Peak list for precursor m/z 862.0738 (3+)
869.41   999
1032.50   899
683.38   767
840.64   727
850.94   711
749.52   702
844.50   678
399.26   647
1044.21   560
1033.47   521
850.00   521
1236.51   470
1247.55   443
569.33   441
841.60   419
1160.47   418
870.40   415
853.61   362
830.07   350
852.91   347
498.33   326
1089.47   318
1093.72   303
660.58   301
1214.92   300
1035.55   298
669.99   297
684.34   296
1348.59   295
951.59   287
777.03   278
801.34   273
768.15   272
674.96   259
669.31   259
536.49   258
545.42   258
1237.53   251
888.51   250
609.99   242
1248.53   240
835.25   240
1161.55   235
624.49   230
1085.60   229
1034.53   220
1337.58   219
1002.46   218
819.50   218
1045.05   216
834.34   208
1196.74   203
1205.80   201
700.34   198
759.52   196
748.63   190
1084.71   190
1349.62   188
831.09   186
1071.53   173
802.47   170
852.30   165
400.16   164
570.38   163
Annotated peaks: {"399.26": "y3 +SHR", "498.33": "y4 +V", "569.33": "y5 +A", "683.38": "y6 +N", "869.41": "y7 +W", "1032.50": "y8 +Y", "1160.47": "y9 +Q", "1247.55": "y10 +S", "624.49": "y10 2+", "1348.59": "y11 +T", "674.96": "y11 2+", "748.63": "y12 2+ +F", "1214.92": "y21 2+", "700.34": "b6", "801.34": "b7 +T", "888.51": "b8 +S", "1002.46": "b9 +N", "1089.47": "b10 +S", "545.42": "b10 2+", "1236.51": "b11 +F", "1337.58": "b12 +T", "669.31": "b12 2+", "777.03": "b14 2+ +SQ", "951.59": "b16 2+ +YW", "1044.21": "b18 2+ +NA", "1093.72": "b19 2+ +V", "1071.53": "b10-H2O", "609.99": "b11-H2O 2+", "1084.71": "b19-H2O 2+", "1196.74": "b21-H2O 2+", "1205.80": "b21 2+ or y21-H2O 2+", "400.16": "y3 iso1", "570.38": "y5 iso1", "684.34": "y6 iso1", "802.47": "b7 iso1", "870.40": "y7 iso1", "1033.47": "y8 iso1", "1161.55": "y9 iso1", "1237.53": "b11 iso1", "1248.53": "y10 iso1", "1349.62": "y11 iso1"}
Best candidate: RPNANFTSNSFTSQYWNAVSHR (confident)
Formula: C113H162N36O35 | Theoretical neutral mass: 2583.2003 Da | Share of listed intensity explained: 63% | Bond coverage: 15 of 21 | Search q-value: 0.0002

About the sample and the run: Conditions of this sample: run type: standard; material: synthetic tryptic peptide pool. Acquisition: CID on Orbitrap Fusion ETD. Fragments were measured at unit resolution, so match them within 0.5 m/z. The peptides are synthetic standards.